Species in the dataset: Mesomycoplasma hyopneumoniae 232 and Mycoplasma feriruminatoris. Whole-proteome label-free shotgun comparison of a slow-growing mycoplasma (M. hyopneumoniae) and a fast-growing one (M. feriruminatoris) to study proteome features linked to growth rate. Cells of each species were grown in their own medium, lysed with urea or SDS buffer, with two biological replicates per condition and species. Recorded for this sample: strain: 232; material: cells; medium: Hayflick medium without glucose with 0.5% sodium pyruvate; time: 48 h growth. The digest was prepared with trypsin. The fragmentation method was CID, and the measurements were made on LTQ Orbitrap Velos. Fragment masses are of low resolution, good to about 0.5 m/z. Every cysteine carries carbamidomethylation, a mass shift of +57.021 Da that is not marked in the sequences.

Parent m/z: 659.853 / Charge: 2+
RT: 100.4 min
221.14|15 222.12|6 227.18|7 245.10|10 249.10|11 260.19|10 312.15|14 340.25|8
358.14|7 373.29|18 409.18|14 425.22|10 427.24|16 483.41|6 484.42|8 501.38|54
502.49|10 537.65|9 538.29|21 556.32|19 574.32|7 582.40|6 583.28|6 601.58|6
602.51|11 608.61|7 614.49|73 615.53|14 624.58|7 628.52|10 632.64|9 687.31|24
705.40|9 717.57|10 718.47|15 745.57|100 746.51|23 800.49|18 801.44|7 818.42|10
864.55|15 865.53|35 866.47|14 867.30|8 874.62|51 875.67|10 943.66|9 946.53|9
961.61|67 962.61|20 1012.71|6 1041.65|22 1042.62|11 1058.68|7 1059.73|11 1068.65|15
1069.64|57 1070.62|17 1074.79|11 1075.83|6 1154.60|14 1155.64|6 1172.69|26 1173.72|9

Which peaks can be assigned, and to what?
260.19  y2
501.38  y4
614.49  y5
745.57  y6
874.62  y7
961.61  y8
1074.79  y9
245.10  b2
358.14  b3
574.32  b5
705.40  b6
818.42  b7
946.53  b8
1172.69  b10
483.41  y4-H2O
484.42  y4-NH3
227.18  b2-H2O
340.25  b3-H2O
427.24  b4-H2O
556.32  b5-H2O
687.31  b6-H2O
800.49  b7-H2O
1041.65  b9-H2O
1154.60  b10-H2O
373.29  y3 or y6 2+
502.49  y4 13C
615.53  y5 13C
746.51  y6 13C
875.67  y7 13C
962.61  y8 13C
1042.62  b9-H2O 13C
1075.83  y9 13C
1173.72  b10 13C

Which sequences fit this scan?
  EDISEMIQLLK: confident

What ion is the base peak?
Peak at m/z 745.57, assigned y6: the last 6 residues (MIQLLK), charge 1+.

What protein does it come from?
Thioredoxin domain-containing protein (mhp009, Q602E1, Mesomycoplasma hyopneumoniae), residues 373 to 383.

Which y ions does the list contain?
y2, y4, y5, y6, y7, y8 and y9.

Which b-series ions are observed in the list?
b2, b3, b5, b6, b7, b8 and b10.